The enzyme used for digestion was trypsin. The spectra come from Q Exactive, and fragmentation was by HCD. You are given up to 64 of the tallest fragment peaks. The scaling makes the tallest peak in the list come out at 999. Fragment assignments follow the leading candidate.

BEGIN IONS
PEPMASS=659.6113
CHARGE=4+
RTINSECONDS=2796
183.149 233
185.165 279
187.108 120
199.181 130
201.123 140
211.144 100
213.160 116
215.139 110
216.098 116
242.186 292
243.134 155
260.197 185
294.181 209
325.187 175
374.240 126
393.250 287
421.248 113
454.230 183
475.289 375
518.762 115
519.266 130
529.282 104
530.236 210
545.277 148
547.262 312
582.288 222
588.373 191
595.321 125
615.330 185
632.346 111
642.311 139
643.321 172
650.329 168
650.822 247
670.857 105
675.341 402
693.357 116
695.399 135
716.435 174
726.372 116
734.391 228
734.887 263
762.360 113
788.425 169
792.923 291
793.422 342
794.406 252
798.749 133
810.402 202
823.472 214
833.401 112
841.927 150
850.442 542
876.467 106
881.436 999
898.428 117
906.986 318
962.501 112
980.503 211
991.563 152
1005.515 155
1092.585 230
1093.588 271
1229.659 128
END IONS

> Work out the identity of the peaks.
260.197 [y2] | 374.240 [y3] | 475.289 [y4] | 588.373 [y5] | 716.435 [y6] | 991.563 [y8] | 1092.585 [y9] | 1229.659 [y10] | 615.330 [y10++] | 792.923 [y13++] | 850.442 [y14++] | 906.986 [y15++] | 798.749 [y20+++] | 242.186 [b2] | 695.399 [b6] | 823.472 [b7] | 670.857 [y11-NH3++] | 734.391 [y12-H2O++] | 734.887 [y12-NH3++] | 841.927 [y14-NH3++] | 962.501 [y16-NH3++] | 325.187 [int. PLN] | 454.230 [int. PLNE] | 582.288 [int. PLNEQ] | 793.422 [y13++ isotope] | 1093.588 [y9 isotope]

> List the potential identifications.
{"IKPLNEQLDVQQHTFQQITNLK": 0.99}

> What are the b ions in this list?
b2, b6 and b7.

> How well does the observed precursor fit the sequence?
Theoretical m/z = 659.6105, thus error = +1.2 ppm.

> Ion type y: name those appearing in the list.
y2, y3, y4, y5, y6, y8, y9, y10, y13, y14, y15 and y20.

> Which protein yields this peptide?
GH18 domain-containing protein (PSYICH_LOCUS14918, A0A9P0D5I4), residues 101 to 122.